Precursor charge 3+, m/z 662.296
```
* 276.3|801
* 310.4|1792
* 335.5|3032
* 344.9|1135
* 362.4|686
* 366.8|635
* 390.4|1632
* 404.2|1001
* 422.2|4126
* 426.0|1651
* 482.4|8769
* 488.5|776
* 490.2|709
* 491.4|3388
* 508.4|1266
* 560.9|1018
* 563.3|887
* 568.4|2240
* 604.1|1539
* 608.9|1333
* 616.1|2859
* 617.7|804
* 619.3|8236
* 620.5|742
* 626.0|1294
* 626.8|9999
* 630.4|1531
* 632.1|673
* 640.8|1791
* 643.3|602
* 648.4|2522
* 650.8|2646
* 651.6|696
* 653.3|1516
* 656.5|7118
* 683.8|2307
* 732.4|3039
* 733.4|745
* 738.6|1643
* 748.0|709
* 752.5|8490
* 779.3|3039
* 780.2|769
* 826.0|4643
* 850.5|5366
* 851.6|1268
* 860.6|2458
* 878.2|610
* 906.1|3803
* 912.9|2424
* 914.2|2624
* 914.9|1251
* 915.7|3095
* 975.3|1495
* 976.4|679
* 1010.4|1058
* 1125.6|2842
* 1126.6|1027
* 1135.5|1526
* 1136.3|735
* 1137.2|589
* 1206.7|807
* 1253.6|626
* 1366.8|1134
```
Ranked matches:
1. (tmtpro)-GEC(cam)QAC(cam)DQLHFC(cam)R (secure)
Mods: a TMTpro tag on the N-terminus, carbamidomethylation on C3, carbamidomethylation on C6 and carbamidomethylation on C12; Chemical formula: C74[13C]7H126N24[15N]2O26S3; Monoisotopic mass: 1983.8674 Da; Share of listed intensity explained: 64%; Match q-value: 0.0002; Taxon: Homo sapiens; Neutral mass: 1983.866 Da; Residues whose order the peaks leave open: C3-Q4
Peak labels: y2 at 335.5, y3 at 482.4, y4 at 619.3, y4^2 at 310.4, y5 at 732.4, y5^2 at 366.8, y6 at 860.6, y7 at 975.3, y7^2 at 488.5, y8 at 1135.5, y8^2 at 568.4, y9 at 1206.7, y9^2 at 604.1, y11^2 at 748.0, b1 at 362.4, b2 at 491.4, b4 at 779.3, b4^2 at 390.4, b5 at 850.5, b5^2 at 426.0, b6 at 1010.4, b7 at 1125.6, b7^2 at 563.3, b8 at 1253.6, b9 at 1366.8, b9^2 at 683.8, b10^2 at 752.5, b11^2 at 826.0, b12^2 at 906.1, precursor-H2O^3 at 656.5, y4 iso1 at 620.5, y5 iso1 at 733.4, b4 iso1 at 780.2, b5 iso1 at 851.6, y7 iso1 at 976.4, b7 iso1 at 1126.6, y8 iso1 at 1136.3

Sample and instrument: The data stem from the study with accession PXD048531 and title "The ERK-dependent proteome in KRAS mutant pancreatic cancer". The sample material stems from Homo sapiens. The study maps ERK-dependent protein and phosphosite changes in KRAS mutant pancreatic cancer cell lines treated with the selective ERK1/2 inhibitor SCH772984 or DMSO for 1 and 24 h. Each cell line forms one TMTpro 16-plex set (quadruplicates per condition and time), fractionated by high-pH reversed phase and analysed for global proteome and Fe-NTA/TiO2-enriched phosphoproteome. Experimental condition: material: cultured cells; health: pancreatic ductal adenocarcinoma (KRAS mutant); extract: total peptides (global proteome); multiplexed conditions: SCH772984 1 uM vs vehicle (DMSO), 1 h and 24 h; fraction: 8. Enzyme: trypsin. Run on Orbitrap Fusion Lumos, fragmented with CID. MS2 resolution: low (0.5 m/z tolerance).